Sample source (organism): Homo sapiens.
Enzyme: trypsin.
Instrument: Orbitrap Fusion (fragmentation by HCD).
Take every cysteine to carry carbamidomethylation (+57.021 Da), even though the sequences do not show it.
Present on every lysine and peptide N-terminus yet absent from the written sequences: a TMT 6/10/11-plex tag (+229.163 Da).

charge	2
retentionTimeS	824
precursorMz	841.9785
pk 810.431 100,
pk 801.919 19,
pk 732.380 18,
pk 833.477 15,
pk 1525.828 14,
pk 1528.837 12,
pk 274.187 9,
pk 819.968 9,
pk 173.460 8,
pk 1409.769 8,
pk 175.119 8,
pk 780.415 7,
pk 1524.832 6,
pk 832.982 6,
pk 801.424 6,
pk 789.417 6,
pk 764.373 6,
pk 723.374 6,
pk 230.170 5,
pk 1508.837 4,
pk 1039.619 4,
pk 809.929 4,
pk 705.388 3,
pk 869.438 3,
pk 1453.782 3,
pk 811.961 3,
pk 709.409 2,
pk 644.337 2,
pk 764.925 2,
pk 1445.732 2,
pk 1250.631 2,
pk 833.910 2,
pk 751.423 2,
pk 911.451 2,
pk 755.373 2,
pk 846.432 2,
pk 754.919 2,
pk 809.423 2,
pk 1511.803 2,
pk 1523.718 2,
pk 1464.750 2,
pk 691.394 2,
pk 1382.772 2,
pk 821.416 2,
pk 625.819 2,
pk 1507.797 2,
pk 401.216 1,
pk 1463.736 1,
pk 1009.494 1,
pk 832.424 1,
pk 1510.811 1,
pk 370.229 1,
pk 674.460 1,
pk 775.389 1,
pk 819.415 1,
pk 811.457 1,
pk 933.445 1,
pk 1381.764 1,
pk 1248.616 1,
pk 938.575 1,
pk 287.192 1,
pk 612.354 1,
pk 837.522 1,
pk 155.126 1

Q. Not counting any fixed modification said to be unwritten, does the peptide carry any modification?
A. No modifications to list.

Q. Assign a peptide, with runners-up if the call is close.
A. SKYTTPSGEVR [high, 99%]

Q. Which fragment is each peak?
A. y1 = 175.119, y2 = 274.187, y6 = 644.337, y8 = 846.432, y9 = 1009.494, b2 = 674.460, b3 = 837.522, b4 = 938.575, b5 = 1039.619, b7++ = 612.354, b9 = 1409.769, b9++ = 705.388, b10 = 1508.837, b10++ = 754.919, a9 = 1381.764, intact tag = 230.170, a9 13C = 1382.772
Probably co-isolated: GM(ox)PLECPPRPER [z=2] - y3 = 401.216, y6 = 751.423, y7 = 911.451, y10 = 1250.631